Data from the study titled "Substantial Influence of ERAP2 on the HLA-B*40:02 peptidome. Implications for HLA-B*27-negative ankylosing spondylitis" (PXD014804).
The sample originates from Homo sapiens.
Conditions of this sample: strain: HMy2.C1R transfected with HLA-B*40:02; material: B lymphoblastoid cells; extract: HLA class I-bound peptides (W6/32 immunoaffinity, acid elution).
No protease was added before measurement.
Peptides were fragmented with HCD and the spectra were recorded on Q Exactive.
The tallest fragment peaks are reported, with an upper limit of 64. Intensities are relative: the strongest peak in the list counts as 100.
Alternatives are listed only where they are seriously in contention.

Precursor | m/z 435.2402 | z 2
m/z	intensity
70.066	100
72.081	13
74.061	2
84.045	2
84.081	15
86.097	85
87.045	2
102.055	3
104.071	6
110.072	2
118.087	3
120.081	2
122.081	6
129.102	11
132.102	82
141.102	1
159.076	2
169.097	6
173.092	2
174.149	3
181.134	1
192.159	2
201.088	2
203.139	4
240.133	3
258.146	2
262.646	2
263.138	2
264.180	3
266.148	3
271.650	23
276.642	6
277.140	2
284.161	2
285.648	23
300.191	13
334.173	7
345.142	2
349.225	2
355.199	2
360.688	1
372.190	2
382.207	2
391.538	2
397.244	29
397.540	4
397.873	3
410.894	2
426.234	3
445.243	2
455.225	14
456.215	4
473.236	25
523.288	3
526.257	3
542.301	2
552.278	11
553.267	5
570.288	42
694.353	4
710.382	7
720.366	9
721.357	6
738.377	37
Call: KENTPPAL - very strong, 99%
Modified residues: none | Chemical formula: C38H64N10O13 | Precursor mass error: +0.5 ppm | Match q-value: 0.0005 | Source protein: Ribonucleoside-diphosphate reductase subunit M2 (RRM2, P31350) | Residues: 30-37 | Taxon: Homo sapiens | Observed mass: 868.466 Da | Order taken from the database: K1-E2
Interpreted peaks: {"immonium P": 70.07, "immonium L/I": 86.10, "y1": 132.10, "b5": 570.29, "b7": 738.38, "y4": 397.24, "b4": 473.24, "b5^2": 285.65, "immonium K-17": 84.08, "b4-18": 455.23, "y3": 300.19, "b5-18": 552.28, "b7-18": 720.37, "a7": 710.38, "b6^2": 334.17, "b5-18^2": 276.64, "internal PA": 169.10, "b7-17": 721.36, "b5-17": 553.27, "y2": 203.14, "internal PPA": 266.15, "immonium E": 102.06, "b2-18": 240.13, "prec-18^2": 426.23, "b2": 258.15, "immonium E-18": 84.05, "immonium T": 74.06, "a4": 445.24, "b3": 372.19, "internal ENT": 345.14, "b7-18^2": 360.69, "internal PA-28": 141.10}